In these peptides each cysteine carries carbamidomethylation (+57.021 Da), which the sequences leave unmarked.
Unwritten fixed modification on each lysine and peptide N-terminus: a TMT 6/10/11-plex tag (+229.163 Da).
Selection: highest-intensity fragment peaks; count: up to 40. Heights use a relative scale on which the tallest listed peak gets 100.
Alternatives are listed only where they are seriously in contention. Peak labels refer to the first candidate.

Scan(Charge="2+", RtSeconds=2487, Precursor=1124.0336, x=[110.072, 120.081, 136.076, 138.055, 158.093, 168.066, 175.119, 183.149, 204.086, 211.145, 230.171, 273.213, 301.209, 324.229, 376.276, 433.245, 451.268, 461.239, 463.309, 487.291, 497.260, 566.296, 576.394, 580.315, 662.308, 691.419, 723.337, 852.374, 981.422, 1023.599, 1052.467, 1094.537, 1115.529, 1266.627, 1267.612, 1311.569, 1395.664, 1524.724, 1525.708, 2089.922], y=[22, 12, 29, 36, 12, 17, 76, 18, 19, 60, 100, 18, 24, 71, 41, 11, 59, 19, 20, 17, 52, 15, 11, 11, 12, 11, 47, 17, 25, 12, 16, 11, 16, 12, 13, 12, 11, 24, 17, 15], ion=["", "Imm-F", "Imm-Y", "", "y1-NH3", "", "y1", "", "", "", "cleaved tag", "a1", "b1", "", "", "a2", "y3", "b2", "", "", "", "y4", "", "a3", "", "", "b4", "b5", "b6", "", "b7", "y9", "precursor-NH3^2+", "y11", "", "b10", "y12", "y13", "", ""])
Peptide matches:
#1 ACFDEEATGTIQEDYLR - near certain
PTMs: only the fixed ones | Calculated monoisotopic mass: 2246.0364 Da | Error: +7.2 ppm | Share of listed intensity explained: 55% | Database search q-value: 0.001 | Observed mass: 2246.053 Da

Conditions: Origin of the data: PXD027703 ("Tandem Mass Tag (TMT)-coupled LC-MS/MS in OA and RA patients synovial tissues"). Sample: Homo sapiens. Conditions of this sample: run type: fraction series; material: synovial tissue; mixed groups: rheumatoid arthritis pools and osteoarthritis pools; extract: high pH reversed-phase peptide fraction. Digestion was done with trypsin. Data were collected with HCD fragmentation on Q Exactive.